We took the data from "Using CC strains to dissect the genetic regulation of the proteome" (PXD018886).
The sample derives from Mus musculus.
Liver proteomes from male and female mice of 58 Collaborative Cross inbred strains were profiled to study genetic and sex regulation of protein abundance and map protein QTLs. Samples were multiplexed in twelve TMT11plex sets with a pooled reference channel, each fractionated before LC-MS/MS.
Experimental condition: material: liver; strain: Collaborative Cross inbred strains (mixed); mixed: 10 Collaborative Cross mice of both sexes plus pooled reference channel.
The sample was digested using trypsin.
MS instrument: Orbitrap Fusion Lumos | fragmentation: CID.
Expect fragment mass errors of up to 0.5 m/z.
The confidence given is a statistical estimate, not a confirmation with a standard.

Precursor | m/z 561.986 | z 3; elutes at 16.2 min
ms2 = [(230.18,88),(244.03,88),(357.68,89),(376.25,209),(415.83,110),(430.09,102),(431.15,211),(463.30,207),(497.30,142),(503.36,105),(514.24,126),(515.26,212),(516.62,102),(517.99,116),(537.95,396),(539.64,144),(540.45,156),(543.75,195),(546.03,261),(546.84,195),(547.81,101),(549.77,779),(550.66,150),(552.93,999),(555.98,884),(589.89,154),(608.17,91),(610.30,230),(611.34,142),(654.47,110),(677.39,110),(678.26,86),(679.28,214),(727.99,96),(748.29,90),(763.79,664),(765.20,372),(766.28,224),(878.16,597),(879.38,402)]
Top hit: [+229.1629]-RPEFVSEFSK[+229.1629]
Estimated confidence: probable, 90%
Lower-ranked matches: nothing close
Modifications: a TMT 6/10/11-plex tag on the N-terminus and a TMT 6/10/11-plex tag on K10
Calculated monoisotopic mass: 1682.9398 Da
Matched intensity: 21%
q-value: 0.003
Organism: Mus musculus
Residues the ladder does not order: R1-V5, S6-E7, F8-S9
Interpreted peaks:
ion	m/z
y1	376.25
b5++	430.09
y2 or y6++	463.30
b7++	537.95
p-H2O+++	555.98
y3	610.30